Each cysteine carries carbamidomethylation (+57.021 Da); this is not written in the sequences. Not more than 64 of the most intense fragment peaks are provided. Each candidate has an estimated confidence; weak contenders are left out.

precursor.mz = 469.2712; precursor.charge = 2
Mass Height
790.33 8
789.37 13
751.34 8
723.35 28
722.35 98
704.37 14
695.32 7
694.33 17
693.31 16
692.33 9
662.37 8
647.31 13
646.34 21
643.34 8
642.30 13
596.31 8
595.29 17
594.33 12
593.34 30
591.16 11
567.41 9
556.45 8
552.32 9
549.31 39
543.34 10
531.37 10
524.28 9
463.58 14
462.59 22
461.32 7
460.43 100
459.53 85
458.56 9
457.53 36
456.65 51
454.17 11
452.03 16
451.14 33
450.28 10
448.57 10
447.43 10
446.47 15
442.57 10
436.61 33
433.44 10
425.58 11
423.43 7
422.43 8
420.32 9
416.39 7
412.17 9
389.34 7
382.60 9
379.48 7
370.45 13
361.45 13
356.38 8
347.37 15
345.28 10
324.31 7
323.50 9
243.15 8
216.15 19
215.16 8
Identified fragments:
347.37 y3
593.34 y5
722.35 y6
216.15 b2
345.28 b3
704.37 b6
460.43 parent-H2O(2+)
594.33 y5 iso1
723.35 y6 iso1
Match: SKEFVLSK
Conf.: 0.98
Alternatives: -
Modified residues: none | Monoisotopic mass: 936.5280 Da | Precursor error: -0.2 ppm | Intensity explained: 29% | Bond coverage: 4 of 7 | Precursor neutral mass: 936.528 Da | Stretches of unproven order: S1-K2, F4-V5, S7-K8

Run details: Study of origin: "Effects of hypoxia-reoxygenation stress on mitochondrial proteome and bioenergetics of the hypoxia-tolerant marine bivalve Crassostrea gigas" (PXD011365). Species of origin: Magallana gigas. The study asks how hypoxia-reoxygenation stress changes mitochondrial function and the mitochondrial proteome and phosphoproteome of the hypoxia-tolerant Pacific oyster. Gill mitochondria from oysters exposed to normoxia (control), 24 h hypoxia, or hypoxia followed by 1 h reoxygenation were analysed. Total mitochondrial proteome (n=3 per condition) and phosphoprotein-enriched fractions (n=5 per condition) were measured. Experimental condition: material: gill mitochondria; extract: phosphoprotein-enriched mitochondrial proteins. Digestion protease: trypsin. The fragment scans are low resolution (about ±0.5 m/z).